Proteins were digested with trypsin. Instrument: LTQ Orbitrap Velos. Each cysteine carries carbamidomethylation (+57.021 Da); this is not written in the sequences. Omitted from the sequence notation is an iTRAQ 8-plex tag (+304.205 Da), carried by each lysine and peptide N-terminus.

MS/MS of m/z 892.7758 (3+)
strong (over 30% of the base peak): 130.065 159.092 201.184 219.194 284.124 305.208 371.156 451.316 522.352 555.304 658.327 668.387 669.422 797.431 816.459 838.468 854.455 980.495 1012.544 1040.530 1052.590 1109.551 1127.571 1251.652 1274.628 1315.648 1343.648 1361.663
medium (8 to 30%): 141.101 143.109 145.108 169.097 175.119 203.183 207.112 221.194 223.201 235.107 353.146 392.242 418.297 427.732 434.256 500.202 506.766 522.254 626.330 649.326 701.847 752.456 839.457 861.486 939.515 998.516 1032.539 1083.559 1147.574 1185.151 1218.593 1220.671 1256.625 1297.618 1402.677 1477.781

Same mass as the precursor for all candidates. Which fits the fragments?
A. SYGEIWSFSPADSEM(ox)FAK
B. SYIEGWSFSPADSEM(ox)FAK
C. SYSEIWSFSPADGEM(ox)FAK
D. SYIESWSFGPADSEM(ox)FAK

Answer: B
Series b and y, matched ions: 18 for A, 20 for B, 6 for C and 14 for D.

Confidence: 99%
Fragment ions:
mz,ion
141.101,int PA-CO
159.092,Imm-W
169.097,int PA
207.112,int SF-CO
235.107,int SF
284.124,int PAD
371.156,int SPAD
392.242,b1
451.316,y1
522.352,y2
555.304,b2
626.330,y9-CH4SO++
649.326,y9-H2O++
658.327,y9++
668.387,b3
669.422,y3
701.847,y10++
752.456,y4-CH4SO
797.431,b4
816.459,y4
854.455,b5
1032.539,y6
1040.530,b6
1083.559,y7-CH4SO
1109.551,b7-H2O
1127.571,b7
1147.574,y7
1218.593,y8
1251.652,y9-CH4SO
1256.625,b8-H2O
1274.628,b8
1297.618,y9-H2O
1315.648,y9
1343.648,b9-H2O
1361.663,b9
1402.677,y10